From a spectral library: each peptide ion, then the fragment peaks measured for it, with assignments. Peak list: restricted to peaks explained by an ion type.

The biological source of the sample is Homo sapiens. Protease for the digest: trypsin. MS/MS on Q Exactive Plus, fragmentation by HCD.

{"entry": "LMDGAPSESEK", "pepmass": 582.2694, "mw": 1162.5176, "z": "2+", "m_z": [102.055,104.053,129.102,130.086,147.113,217.137,226.118,244.093,245.132,258.144,296.124,304.094,314.134,363.187,401.168,492.230,530.207,579.262,658.305,676.314,747.351,804.373,901.392,919.399,1050.437], "rel": [16,13,100,22,26,72,5,17,13,6,8,8,9,19,5,7,10,6,9,87,7,31,6,66,11], "label": ["imm. E","imm. M","y1-H2O","y1-NH3","y1","a2","internal GAP","internal DGA","b2","y2-H2O","internal PSE-H2O","internal MDG","internal PSE","y3","internal PSES","y4","internal PSESE","y5","y6-H2O","y6","y7","y8","y9-H2O","y9","y10"]}
Conf.: secure

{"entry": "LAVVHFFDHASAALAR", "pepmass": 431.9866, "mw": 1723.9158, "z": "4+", "m_z": [110.071,120.081,143.118,157.133,158.092,159.076,171.113,175.119,185.129,209.104,209.140,229.129,230.113,237.134,246.156,257.139,285.135,301.151,336.203,342.215,359.241,384.201,398.726,407.238,430.275,448.227,456.236,501.314,529.770,547.226,570.336,588.346,594.304,603.808,659.383,671.839,672.335,721.368,796.445,911.462,1058.540,1205.590,1206.609], "rel": [100,82,64,24,4,5,27,26,11,3,5,7,5,19,7,12,14,5,6,5,6,6,7,5,17,10,4,24,6,18,5,62,4,13,33,8,9,4,14,8,13,4,4], "label": ["imm. H","imm. F","internal AV-CO","a2","y1-NH3","internal AS","internal AV","y1","b2","internal HA","internal VH-CO","y2-NH3","internal ASA","internal VH","y2","internal HF-CO","internal HF","internal ASAA","internal VVH","y3-NH3","y3","internal VHF","y8++","internal AVVH","y4","y12+++","y9++","y5","y10++","internal HFFD","y6-H2O","y6","y11-H2O++","b11-H2O++","y7","y12++","y12++ isotope","y13++","y8","y9","y10","y11","b11-H2O"]}
Conf.: secure

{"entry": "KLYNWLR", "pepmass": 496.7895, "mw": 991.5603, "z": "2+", "m_z": [101.108,112.087,136.076,158.092,159.092,175.119,214.192,224.175,225.159,242.186,249.159,271.176,277.155,278.114,288.202,301.129,387.240,391.197,457.254,464.190,474.280,488.276,571.298,577.280,588.325,734.361,751.387,847.442,864.471], "rel": [7,2,17,4,5,28,3,7,5,6,4,3,2,5,5,3,2,4,5,4,10,6,5,3,22,4,100,3,74], "label": ["a1","imm. R-NH3","imm. Y","y1-NH3","imm. W","y1","a2","b2-H2O","b2-NH3","b2","internal LY-CO","y2-NH3","internal LY","internal YN","y2","internal NW","b3-H2O","internal LYN","y3-NH3","internal YNW","y3","parent-NH3++","y4-NH3","internal LYNW","y4","y5-NH3","y5","y6-NH3","y6"]}
Conf.: secure

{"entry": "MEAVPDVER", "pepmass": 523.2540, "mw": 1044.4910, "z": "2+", "m_z": [102.055,104.053,158.092,175.119,233.095,261.090,308.157,312.156,332.127,403.232,441.200,598.282,615.309,714.376,785.414,914.459], "rel": [14,26,4,41,36,66,10,8,62,33,4,8,100,12,53,13], "label": ["imm. E","imm. M","y1-NH3","y1","a2","b2","y5++","internal VPD","b3","y3","internal PDVE","y5-NH3","y5","y6","y7","y8"]}
Conf.: secure

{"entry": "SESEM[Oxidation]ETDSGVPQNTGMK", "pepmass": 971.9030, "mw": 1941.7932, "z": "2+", "m_z": [129.102,130.086,147.112,189.086,199.070,217.082,226.117,259.074,277.084,278.152,286.103,304.115,335.174,340.162,346.108,364.116,378.132,388.116,406.124,415.143,433.154,436.221,441.210,493.161,516.189,533.237,550.266,562.185,580.191,629.267,645.233,661.301,678.322,691.219,709.238,757.366,758.351,775.375,874.451,925.296,931.467,994.331,1018.495,1051.351,1104.424,1115.518,1133.526,1150.419,1168.417,1234.580,1363.616,1510.643], "rel": [3,2,2,3,2,8,2,3,8,1,3,3,6,3,2,5,2,1,1,4,2,8,3,6,1,1,9,2,3,3,2,2,2,4,3,7,7,100,3,1,9,1,10,3,2,1,8,2,1,8,4,1], "label": ["y1-H2O","y1-NH3","y1","a2","b2-H2O","b2","internal PQ","internal EM[Oxidation]-H2O","internal EM[Oxidation]","y2","b3-H2O","b3","y3","internal PQN","internal SEM[Oxidation]-H2O","internal SEM[Oxidation]","internal M[Oxidation]ET","internal EM[Oxidation]E-H2O","internal EM[Oxidation]E","b4-H2O","b4","y4","internal PQNT","internal ESEM[Oxidation]","b5-CH4SO","y5-NH3","y5","b5-H2O","b5","internal PQNTGM","b6-CH4SO","y6-NH3","y6","b6-H2O","b6","y7-H2O","y7-NH3","y7","y8","b8","y9","b9-H2O","y10","b10-H2O","b11-CH4SO","y11-H2O","y11","b11-H2O","b11","y12","y13","y14"]}
Conf.: secure